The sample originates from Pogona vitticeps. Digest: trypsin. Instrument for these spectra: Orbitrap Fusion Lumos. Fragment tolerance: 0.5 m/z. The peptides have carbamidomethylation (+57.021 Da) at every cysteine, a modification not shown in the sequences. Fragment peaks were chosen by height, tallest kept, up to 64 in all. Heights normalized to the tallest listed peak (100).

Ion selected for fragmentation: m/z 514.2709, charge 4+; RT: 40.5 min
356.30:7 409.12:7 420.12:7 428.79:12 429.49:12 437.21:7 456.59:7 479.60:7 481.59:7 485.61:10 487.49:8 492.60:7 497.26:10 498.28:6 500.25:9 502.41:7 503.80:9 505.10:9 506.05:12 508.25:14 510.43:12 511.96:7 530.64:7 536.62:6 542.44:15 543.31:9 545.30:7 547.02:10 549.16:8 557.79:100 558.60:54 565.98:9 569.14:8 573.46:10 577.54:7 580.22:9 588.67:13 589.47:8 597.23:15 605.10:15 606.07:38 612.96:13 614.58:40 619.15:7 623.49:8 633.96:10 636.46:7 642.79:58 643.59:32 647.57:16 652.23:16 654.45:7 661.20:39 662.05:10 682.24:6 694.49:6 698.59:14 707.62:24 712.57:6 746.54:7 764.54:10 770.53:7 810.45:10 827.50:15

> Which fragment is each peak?
573.46 -> y4, 557.79 -> y10++, 614.58 -> y11++ +L, 642.79 -> y12++ +G, 707.62 -> y13++ +E, 764.54 -> y14++ +N, 770.53 -> b7, 827.50 -> b8 +G, 810.45 -> b8-NH3

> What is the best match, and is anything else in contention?
LKTSPNEGLSGNPADIERR (very high, 99%)

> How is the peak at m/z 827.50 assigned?
The peak at m/z 827.50 is the ion b8, which here means the first 8 residues (LKTSPNEG), charge 1+.

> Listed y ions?
y4, y10, y11, y12, y13 and y14.

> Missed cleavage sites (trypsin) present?
2 skipped, after K2 and R18.